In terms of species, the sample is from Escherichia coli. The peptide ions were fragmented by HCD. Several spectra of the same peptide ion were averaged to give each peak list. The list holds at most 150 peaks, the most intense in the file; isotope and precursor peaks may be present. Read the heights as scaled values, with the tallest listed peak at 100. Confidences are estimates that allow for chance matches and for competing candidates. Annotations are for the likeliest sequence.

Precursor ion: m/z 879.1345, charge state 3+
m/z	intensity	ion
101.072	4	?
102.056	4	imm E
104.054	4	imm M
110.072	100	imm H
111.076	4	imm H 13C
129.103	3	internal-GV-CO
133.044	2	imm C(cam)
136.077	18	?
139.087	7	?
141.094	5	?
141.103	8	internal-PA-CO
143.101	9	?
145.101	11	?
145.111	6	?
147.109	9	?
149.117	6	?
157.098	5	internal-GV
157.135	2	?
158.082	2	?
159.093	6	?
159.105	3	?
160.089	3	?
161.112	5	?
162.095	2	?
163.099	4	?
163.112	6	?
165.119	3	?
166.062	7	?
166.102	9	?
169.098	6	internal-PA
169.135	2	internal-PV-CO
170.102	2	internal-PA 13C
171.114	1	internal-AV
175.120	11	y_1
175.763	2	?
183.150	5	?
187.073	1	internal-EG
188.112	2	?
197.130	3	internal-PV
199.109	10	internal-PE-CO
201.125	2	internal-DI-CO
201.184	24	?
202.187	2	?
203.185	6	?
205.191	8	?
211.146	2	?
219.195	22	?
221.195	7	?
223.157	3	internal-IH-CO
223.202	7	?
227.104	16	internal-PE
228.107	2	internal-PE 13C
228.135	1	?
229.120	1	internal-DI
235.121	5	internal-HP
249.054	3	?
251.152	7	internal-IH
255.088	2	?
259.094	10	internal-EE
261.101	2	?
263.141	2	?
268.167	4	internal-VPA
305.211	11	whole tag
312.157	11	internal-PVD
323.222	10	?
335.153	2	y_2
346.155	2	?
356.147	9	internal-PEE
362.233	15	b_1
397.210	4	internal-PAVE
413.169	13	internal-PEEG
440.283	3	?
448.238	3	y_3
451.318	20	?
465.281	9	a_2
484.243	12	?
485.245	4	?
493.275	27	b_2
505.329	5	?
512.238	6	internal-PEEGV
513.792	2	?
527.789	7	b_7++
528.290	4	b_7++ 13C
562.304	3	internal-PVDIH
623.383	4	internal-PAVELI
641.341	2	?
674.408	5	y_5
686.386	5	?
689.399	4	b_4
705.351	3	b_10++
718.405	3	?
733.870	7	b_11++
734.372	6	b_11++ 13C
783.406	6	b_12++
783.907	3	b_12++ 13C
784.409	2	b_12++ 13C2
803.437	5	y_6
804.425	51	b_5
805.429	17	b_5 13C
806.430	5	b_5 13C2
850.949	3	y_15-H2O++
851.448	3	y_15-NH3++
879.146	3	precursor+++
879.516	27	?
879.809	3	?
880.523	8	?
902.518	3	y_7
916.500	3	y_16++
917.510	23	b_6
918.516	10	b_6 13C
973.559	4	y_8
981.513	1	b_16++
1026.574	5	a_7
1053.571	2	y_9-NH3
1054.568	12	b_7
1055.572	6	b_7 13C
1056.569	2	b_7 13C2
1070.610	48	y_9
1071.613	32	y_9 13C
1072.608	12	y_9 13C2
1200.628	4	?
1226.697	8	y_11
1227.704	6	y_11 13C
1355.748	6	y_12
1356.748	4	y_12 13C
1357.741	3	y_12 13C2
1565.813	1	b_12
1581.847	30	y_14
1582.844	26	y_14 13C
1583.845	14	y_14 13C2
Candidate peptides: {"[iTRAQ8plex]-GMPVDIHPEEGVPAVELILC[Carbamidomethyl]R": "99%"}
Modified residues: an iTRAQ 8-plex tag on the N-terminus and carbamidomethylation on C20
Elemental formula: C109[13C]7H191N30[15N]O34S2
Matched intensity: 69%
Bond coverage: 17 of 20
Protein's organism: Escherichia coli